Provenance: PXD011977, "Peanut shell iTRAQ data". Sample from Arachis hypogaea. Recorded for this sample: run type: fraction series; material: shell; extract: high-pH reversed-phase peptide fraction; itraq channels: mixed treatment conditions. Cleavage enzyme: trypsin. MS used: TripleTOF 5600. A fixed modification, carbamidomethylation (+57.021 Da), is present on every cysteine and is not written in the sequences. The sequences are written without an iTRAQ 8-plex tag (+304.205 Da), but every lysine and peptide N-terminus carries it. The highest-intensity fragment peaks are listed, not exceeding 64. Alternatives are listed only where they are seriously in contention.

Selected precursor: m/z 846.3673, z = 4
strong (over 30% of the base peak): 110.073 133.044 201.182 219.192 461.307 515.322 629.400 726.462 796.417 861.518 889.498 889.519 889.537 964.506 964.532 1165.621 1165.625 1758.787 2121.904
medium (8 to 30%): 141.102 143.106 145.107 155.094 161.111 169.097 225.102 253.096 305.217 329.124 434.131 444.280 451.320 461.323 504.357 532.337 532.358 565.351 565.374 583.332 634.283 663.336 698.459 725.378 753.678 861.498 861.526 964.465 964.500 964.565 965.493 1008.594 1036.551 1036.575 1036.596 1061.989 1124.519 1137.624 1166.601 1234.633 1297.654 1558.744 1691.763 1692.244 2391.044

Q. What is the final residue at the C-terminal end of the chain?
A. Lysine [K].

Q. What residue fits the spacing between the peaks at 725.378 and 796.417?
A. Between the peaks lies a gap of 71.039, matching alanine (A), for which the residue mass is 71.037.

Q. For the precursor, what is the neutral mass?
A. 3381.440 Da. Working: subtract the proton mass 1.00728 from the m/z, then multiply by 4.

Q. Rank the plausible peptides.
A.
- RAPPYFECTCGDTFDHCPAACNK: confident, 99%

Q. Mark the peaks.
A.
- y1, 451.320
- y2, 565.351
- y3, 725.378
- y4, 796.417
- y6, 964.532
- y7, 1124.519
- b1, 461.307
- b2, 532.358
- b3, 629.400
- b4, 726.462
- b5, 889.519
- b6, 1036.596
- b7, 1165.625
- b7++, 583.332
- b8++, 663.336
- b12, 1758.787
- b15, 2121.904
- b16+++, 753.678
- b2-NH3, 515.322
- a2, 504.357
- a4, 698.459
- a5, 861.526
- a6, 1008.594
- a7, 1137.624
- precursor++, 1691.763
- int. AP-CO, 141.102
- int. AP, 169.097
- int. DH-CO, 225.102
- int. DH, 253.096
- int. CPA, 329.124
- int. TCGD, 434.131
- int. PPYFE, 634.283
- H immonium, 110.073
- C(cam) immonium, 133.044
- whole tag, 305.217
- precursor++ iso1, 1692.244